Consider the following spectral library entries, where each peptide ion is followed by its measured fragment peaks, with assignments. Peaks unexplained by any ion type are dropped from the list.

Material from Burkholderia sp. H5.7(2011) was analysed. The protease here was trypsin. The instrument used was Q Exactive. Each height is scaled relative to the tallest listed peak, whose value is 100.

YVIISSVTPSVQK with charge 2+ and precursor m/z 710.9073
129.102  5 y1-H2O
136.076  35 imm. Y
199.180  23 int II-CO
201.124  4 int IS
227.174  12 int II
235.144  74 a2
263.138  100 b2
275.171  5 y2
376.222  41 b3
412.215  3 int PSVQ
461.309  4 a4
489.305  4 b4
558.325  55 y5
659.372  27 y6
758.438  6 y7
845.461  19 y8
932.505  60 y9
1045.588  26 y10
1158.665  18 y11
ID confidence: very strong, 99%

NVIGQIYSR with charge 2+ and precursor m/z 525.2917
84.044  8 imm. Q-NH3
86.097  83 imm. L/I
87.055  5 a1
101.071  7 imm. Q
136.075  15 imm. Y
143.118  3 int IG-CO
158.092  2 y1-NH3
171.112  3 int IG
175.119  12 y1
186.123  100 a2
214.118  39 b2
262.147  2 y2
299.170  8 int IGQ
327.201  6 b3
408.184  2 y3-NH3
425.213  7 y3
538.294  7 y4
666.352  8 y5
723.377  66 y6
836.461  86 y7
ID confidence: very strong, 99%